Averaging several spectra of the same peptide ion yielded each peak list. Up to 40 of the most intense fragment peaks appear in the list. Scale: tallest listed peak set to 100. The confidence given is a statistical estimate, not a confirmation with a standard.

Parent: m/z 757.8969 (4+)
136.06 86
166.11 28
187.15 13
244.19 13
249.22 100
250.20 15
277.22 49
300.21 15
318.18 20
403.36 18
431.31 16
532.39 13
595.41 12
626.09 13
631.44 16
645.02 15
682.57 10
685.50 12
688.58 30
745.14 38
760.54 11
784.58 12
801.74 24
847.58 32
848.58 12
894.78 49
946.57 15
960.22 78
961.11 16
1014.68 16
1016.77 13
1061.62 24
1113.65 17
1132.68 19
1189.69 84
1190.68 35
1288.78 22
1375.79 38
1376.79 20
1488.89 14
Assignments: immonium Y at 136.06, y4+ at 403.36, y5+ at 532.39, y12++ at 595.41, y6+ at 631.44, y13++ at 645.02, y14++ at 688.58, y15++ at 745.14, y7+ at 760.54, y16++ at 801.74, y8+ at 847.58, y8+ M+1 at 848.58, y18++ at 894.78, y9+ at 946.57, y10+ at 1061.62, y11+ at 1132.68, y12+ at 1189.69, y12+ M+1 at 1190.68, y13+ at 1288.78, y14+ at 1375.79, y14+ M+1 at 1376.79, y15+ at 1488.89
Proposed peptide: SAVKFERYLM[Oxidation]GEILSVGADVSEVEAGKK
Reliability: 98%
Mods: oxidation on M10
Calculated mass: 3027.5587 Da
Matched intensity: 58%
Residues whose order the peaks leave open: S1-M10, G11-E12, A25-K28

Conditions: This one is from Zea mays. The method of fragmentation was HCD. Fragment masses are of low resolution, good to about 0.5 m/z.